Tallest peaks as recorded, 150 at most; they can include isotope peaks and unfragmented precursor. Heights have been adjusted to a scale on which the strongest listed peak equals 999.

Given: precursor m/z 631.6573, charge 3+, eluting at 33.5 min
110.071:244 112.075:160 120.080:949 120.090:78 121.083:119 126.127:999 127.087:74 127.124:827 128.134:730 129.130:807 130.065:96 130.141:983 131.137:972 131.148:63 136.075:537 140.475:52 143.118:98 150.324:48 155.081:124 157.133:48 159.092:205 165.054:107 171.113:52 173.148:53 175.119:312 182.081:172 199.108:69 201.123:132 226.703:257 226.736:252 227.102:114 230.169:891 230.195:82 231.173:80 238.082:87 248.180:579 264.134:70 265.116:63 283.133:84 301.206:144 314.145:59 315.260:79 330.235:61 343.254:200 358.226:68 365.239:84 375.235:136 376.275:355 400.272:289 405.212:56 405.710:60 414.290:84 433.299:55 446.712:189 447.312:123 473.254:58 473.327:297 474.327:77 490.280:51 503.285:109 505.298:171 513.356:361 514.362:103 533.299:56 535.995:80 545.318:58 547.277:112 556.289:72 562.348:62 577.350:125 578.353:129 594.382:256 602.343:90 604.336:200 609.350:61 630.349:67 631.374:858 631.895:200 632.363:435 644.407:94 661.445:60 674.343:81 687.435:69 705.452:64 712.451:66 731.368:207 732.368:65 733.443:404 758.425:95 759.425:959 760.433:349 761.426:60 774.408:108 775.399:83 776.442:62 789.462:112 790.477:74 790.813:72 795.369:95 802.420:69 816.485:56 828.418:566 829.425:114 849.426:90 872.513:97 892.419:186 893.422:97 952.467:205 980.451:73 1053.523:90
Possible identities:
* (tmt)-AVLMDLEPGTM(ox)DSLR - 0.50
* (tmt)-AVLMDLEPGTM(ox)DSIR - 0.50
Mass alone cannot separate the I and L versions.
Matched peaks, assuming the first: 126.13 reporter, 127.12 reporter, 128.13 reporter, 129.13 reporter, 130.14 reporter, 131.14 reporter, 131.15 reporter, 175.12 y1, 230.17 tag ion, 231.17 tag ion isotope, 301.21 b1, 375.24 y3, 400.27 b2, 446.71 y8++, 513.36 b3, 514.36 b3 isotope, 644.41 b4, 674.34 y6-CH4SO, 731.37 y7-CH4SO, 732.37 y7-CH4SO isotope, 759.43 b5, 760.43 b5 isotope, 761.43 b5 2nd isotope, 795.37 y7, 828.42 y8-CH4SO, 829.43 y8-CH4SO isotope, 872.51 b6, 892.42 y8, 893.42 y8 isotope

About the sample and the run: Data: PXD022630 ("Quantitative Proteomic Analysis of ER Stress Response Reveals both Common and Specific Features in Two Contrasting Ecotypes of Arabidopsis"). The sample derives from Arabidopsis thaliana. Conditions of this sample: material: whole seedlings. The protein sample was treated with trypsin for digestion. Setup: Q Exactive, HCD.